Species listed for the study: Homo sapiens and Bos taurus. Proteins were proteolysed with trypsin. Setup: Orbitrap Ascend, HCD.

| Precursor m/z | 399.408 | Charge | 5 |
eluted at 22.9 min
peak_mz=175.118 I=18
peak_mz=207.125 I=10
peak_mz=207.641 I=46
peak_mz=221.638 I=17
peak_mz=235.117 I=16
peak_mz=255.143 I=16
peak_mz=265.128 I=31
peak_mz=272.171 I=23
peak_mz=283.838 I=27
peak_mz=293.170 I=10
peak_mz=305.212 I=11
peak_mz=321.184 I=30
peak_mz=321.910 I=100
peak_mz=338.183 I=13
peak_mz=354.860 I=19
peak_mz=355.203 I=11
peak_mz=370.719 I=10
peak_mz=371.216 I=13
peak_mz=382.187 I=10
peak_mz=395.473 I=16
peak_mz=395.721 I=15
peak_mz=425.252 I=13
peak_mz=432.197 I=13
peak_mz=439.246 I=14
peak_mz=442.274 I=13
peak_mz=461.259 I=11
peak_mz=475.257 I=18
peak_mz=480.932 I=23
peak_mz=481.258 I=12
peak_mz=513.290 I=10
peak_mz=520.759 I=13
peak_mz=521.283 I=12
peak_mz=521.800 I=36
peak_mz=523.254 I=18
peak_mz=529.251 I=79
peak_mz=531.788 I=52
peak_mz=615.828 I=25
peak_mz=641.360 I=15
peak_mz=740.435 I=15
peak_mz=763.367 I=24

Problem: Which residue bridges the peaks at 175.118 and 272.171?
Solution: The separation is 97.053, consistent with proline (P) at residue mass 97.053.

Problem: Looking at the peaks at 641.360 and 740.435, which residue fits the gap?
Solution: Subtraction gives 99.075, which matches the residue mass of valine (V) (99.068).

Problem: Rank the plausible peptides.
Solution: {"(+304.21)-HAQVHAGGPAPHPC(+57.02)PR": "99%"}

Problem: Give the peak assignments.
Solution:
175.118: y1
221.638: b1²⁺
235.117: internal PH
255.143: y2-NH3
265.128: y4²⁺
272.171: y2
293.170: b5³⁺
305.212: cleaved tag
321.184: b3²⁺
354.860: b8³⁺
370.719: b4²⁺
382.187: y6²⁺
432.197: y3
439.246: b5²⁺
442.274: b1
521.283: b13³⁺
523.254: y10²⁺
529.251: y4
531.788: b8²⁺
615.828: b10²⁺
641.360: b3
740.435: b4
763.367: y6

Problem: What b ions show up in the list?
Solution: b1, b3, b4, b5, b8, b10 and b13.